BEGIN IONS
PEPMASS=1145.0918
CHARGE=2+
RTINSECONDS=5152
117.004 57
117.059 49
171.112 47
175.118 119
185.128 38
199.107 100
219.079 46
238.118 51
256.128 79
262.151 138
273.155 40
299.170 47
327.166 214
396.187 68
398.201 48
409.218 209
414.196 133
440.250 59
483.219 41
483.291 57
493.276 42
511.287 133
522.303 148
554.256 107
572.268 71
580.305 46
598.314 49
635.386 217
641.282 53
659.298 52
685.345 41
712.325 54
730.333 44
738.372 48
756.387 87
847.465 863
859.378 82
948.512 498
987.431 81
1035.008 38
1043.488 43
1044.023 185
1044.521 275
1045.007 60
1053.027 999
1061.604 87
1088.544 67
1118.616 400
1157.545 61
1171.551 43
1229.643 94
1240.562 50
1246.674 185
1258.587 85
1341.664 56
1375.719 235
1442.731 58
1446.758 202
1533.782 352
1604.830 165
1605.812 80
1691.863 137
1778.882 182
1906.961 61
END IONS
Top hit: LAPTGASSASAEQGLTPDLLFSR
Est. probability: 99%
Competing matches: none found
Formula: C99H161N27O35
Calculated mass: 2288.1648 Da
Precursor mass error: +1.8 ppm
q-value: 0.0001
Neutral mass: 2288.169 Da
Order not shown by the fragments: P3-T4, P17-D18
Fragment annotation: {"y1": 175.118, "y2": 262.151, "y3": 409.218, "y4": 522.303, "y5": 635.386, "y7": 847.465, "y8": 948.512, "y9": 1061.604, "y10": 1118.616, "y11": 1246.674, "y12": 1375.719, "y13": 1446.758, "y14": 1533.782, "y15": 1604.830, "y16": 1691.863, "y17": 1778.882, "y19": 1906.961, "y21 2+": 1053.027, "y22 2+": 1088.544, "b2": 185.128, "b5": 440.250, "b6": 511.287, "b7": 598.314, "b8": 685.345, "b9": 756.387, "b12": 1043.488, "b13": 1171.551, "b15": 1341.664, "y11-NH3": 1229.643, "y21-H2O 2+": 1044.023, "y21-NH3 2+": 1044.521, "b6-H2O": 493.276, "b7-H2O": 580.305, "b9-H2O": 738.372, "a6": 483.291, "int(GL)": 171.112, "int(PT)": 199.107, "int(PTG-H2O)": 238.118, "int(PTG)": 256.128, "int(QGL)": 299.170, "int(APTG)": 327.166, "int(PTGAS)": 414.196}

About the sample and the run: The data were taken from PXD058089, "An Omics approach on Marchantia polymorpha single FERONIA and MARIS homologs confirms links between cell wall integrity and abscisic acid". Biological source: Marchantia polymorpha. Experimental condition: run type: fraction series; material: thallus with rhizoids; pooled conditions: Tak-1, Tak-2, Mpfer-1, Mpmri-1; extract: strong cation exchange fractionation; fraction: SCX fraction 6. Enzymatic digestion was performed using trypsin. Spectra from Q Exactive Plus, fragmentation method HCD.